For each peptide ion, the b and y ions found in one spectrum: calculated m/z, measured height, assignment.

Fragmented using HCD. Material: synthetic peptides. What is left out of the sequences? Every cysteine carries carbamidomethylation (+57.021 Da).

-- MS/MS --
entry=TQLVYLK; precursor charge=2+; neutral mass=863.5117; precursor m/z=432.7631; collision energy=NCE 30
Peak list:
147.113;24 <y(1)>
230.114;57 <b(2)>
260.197;18 <y(2)>
343.198;8 <b(3)>
423.260;33 <y(3)>
442.266;4 <b(4)>
522.329;23 <y(4)>
605.329;2 <b(5)>
635.413;100 <y(5)>
763.471;10 <y(6)>

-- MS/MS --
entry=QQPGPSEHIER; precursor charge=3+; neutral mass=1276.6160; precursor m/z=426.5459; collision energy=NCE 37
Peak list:
175.119;64 <y(1)>
257.124;11 <b(2)>
277.656;37 <y(4)^2>
304.162;36 <y(2)>
342.177;5 <y(5)^2>
385.693;19 <y(6)^2>
411.199;1 <b(4)>
417.246;75 <y(3)>
434.220;66 <y(7)^2>
462.730;58 <y(8)^2>
511.257;11 <y(9)^2>
554.305;98 <y(4)>
575.286;1 <y(10)^2>
683.347;43 <y(5)>
770.379;100 <y(6)>
867.432;36 <y(7)>
924.453;80 <y(8)>

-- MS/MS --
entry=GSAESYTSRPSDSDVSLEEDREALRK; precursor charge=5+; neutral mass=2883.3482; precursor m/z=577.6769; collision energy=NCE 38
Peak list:
145.061;13 <b(2)>
147.113;8 <y(1)>
216.098;5 <b(3)>
303.214;4 <y(2)>
345.140;4 <b(4)>
386.743;23 <y(6)^2>
416.298;2 <y(3)>
420.230;1 <y(10)^3>
432.173;3 <b(5)>
444.257;15 <y(7)^2>
487.335;5 <y(4)>
508.778;21 <y(8)^2>
573.299;56 <y(9)^2>
616.378;4 <y(5)>
629.841;36 <y(10)^2>
649.320;1 <y(17)^3>
673.357;100 <y(11)^2>
701.354;2 <y(18)^3>
722.891;15 <y(12)^2>
730.365;9 <y(19)^3>
764.047;17 <y(20)^3>
780.405;3 <y(13)^2>
818.402;5 <y(21)^3>
823.921;3 <y(14)^2>
861.388;3 <b(24)^3>
890.427;1 <y(23)^3>
913.422;1 <b(25)^3>
939.417;4 <b(9)>
973.477;5 <y(17)^2>
1440.587;2 <b(14)>

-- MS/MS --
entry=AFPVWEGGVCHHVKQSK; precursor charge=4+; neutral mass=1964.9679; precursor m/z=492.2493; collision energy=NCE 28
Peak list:
147.113;8 <y(1)>
197.127;31 <y(5)^3>
219.113;21 <b(2)>
234.145;7 <y(2)>
341.843;2 <y(8)^3>
362.203;6 <y(3)>
363.716;2 <y(6)^2>
393.873;2 <y(10)^3>
412.880;6 <y(11)^3>
432.246;2 <y(7)^2>
490.298;9 <y(4)>
512.261;44 <y(8)^2>
517.921;10 <y(13)^3>
550.944;5 <y(14)^3>
561.795;8 <y(9)^2>
583.295;61 <y(15)^3>
589.367;3 <y(5)>
590.306;10 <y(10)^2>
601.313;2 <b(5)>
607.295;2 <b(16)^3>
618.817;54 <y(11)^2>
683.338;35 <y(12)^2>
726.426;7 <y(6)>
776.378;100 <y(13)^2>
825.912;16 <y(14)^2>
863.485;2 <y(7)>

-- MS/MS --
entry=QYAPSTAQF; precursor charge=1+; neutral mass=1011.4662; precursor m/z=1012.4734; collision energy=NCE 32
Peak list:
292.129;26 <b(2)>
294.145;23 <y(2)>
363.166;61 <b(3)>
365.182;9 <y(3)>
650.314;100 <y(6)>
721.352;21 <y(7)>

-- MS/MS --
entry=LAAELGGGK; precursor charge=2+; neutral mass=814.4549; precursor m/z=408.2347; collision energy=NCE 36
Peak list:
147.113;12 <y(1)>
185.128;40 <b(2)>
204.134;26 <y(2)>
256.166;4 <b(3)>
261.156;43 <y(3)>
318.177;100 <y(4)>
385.208;2 <b(4)>
431.261;70 <y(5)>
560.304;17 <y(6)>
631.341;39 <y(7)>
702.378;26 <y(8)>

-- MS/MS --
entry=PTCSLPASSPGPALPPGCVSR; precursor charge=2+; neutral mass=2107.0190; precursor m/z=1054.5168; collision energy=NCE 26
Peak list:
175.119;3 <y(1)>
359.138;7 <b(3)>
446.170;13 <b(4)>
559.254;23 <b(5)>
604.316;3 <y(12)^2>
675.324;9 <y(6)>
727.344;8 <b(7)>
772.377;94 <y(7)>
775.393;22 <y(16)^2>
814.376;3 <b(8)>
885.461;4 <y(8)>
901.408;13 <b(9)>
1053.551;4 <y(10)>
1110.572;4 <y(11)>
1207.625;56 <y(12)>
1294.657;16 <y(13)>
1336.657;30 <b(14)>
1381.689;13 <y(14)>
1549.779;100 <y(16)>

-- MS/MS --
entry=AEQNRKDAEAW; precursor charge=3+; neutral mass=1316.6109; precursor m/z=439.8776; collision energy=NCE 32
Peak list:
201.087;67 <b(2)>
205.097;100 <y(1)>
276.134;21 <y(2)>
329.146;6 <b(3)>
360.172;2 <y(6)^2>
364.196;2 <b(6)^2>
421.709;33 <b(7)^2>
457.228;30 <b(8)^2>
521.749;30 <b(9)^2>
557.268;21 <b(10)^2>
559.273;6 <y(9)^2>
599.290;12 <b(5)>
623.794;3 <y(10)^2>
727.385;9 <b(6)>
842.411;45 <b(7)>
913.449;53 <b(8)>
1042.491;8 <b(9)>